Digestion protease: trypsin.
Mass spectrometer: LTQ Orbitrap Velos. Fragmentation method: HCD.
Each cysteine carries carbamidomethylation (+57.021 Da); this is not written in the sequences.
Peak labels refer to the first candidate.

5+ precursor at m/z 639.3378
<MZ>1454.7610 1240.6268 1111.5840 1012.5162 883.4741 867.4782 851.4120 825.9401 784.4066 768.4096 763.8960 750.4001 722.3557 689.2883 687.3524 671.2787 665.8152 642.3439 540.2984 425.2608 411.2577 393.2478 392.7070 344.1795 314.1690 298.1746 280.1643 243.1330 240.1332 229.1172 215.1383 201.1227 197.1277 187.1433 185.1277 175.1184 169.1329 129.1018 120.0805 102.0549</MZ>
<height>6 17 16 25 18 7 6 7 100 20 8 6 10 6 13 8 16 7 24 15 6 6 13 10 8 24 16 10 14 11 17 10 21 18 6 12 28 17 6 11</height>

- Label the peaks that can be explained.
  175.1184 is y1; 425.2608 is y3; 687.3524 is y5; 344.1795 is y5^2; 784.4066 is y6; 392.7070 is y6^2; 883.4741 is y7; 1012.5162 is y8; 1111.5840 is y9; 1240.6268 is y10; 1454.7610 is y12; 825.9401 is y14^2; 689.2883 is b6; 665.8152 is b12^2; 722.3557 is b13^2; 768.4096 is y13-H2O^2; 240.1332 is b2-H2O; 671.2787 is b6-H2O; 102.0549 is a1; 169.1329 is int. VP-CO; 185.1277 is int. AL; 187.1433 is int. TI-CO; 197.1277 is int. VP; 201.1227 is int. VT; 215.1383 is int. TI; 229.1172 is int. EV; 243.1330 is int. LE; 280.1643 is int. PVT-H2O; 298.1746 is int. PVT; 314.1690 is int. EAL; 411.2577 is int. PVTI; 540.2984 is int. PVTIE; 120.0805 is imm F

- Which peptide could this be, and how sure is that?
  1. EKCEAAKEALEALVPVTIEVEVPFDLHR | confident, 99%